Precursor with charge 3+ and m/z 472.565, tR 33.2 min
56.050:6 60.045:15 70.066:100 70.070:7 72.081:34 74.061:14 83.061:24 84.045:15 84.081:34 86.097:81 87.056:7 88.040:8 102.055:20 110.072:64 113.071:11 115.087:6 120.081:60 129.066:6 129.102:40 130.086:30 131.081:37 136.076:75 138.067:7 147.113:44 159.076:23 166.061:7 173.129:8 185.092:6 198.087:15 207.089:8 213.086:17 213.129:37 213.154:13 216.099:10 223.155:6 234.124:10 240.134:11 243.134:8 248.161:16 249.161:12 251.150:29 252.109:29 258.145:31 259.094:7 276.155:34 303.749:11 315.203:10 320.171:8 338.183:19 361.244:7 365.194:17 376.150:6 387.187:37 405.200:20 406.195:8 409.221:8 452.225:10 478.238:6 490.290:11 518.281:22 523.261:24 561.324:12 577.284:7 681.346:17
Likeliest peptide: ASLHNPDYLEEK (0.99)
PTMs: none
Chemical formula: C62H94N16O22
Calculated mass: 1414.6729 Da
Explained intensity: 72%
Backbone bonds with an ion: 8 of 11
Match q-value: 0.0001
Source protein: DNA ligase (ligA, A0ABM9MZ02)
Organism: Fructobacillus tropaeoli
Residues the ladder does not order: A1-S2, L3-H4, P6-D7
Assigned peaks:
60.05 imm. S
70.07 imm. P
74.06 y1++
84.05 imm. E-H2O
84.08 imm. K-NH3
86.10 imm. L/I
87.06 imm. N
88.04 imm. D
102.06 imm. E
110.07 imm. H
129.10 y1-H2O
130.09 y1-NH3
131.08 a2
136.08 imm. Y
147.11 y1
159.08 b2
185.09 int PD-CO
213.09 int PD
223.16 int LH-CO
243.13 int LE
251.15 int LH
252.11 int HN
258.15 y2-H2O
259.09 int EE
276.16 y2
320.17 int SLH-H2O
338.18 int SLH
365.19 int LHN
376.15 int PDY
387.19 y3-H2O
405.20 y3
406.20 int YLE
409.22 b4
452.23 int SLHN
518.28 y4
523.26 b5
681.35 y5

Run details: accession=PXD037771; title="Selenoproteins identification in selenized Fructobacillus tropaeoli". Species: Fructobacillus tropaeoli. Digestion: trypsin. Spectra were acquired by HCD fragmentation; the instrument was Q Exactive HF.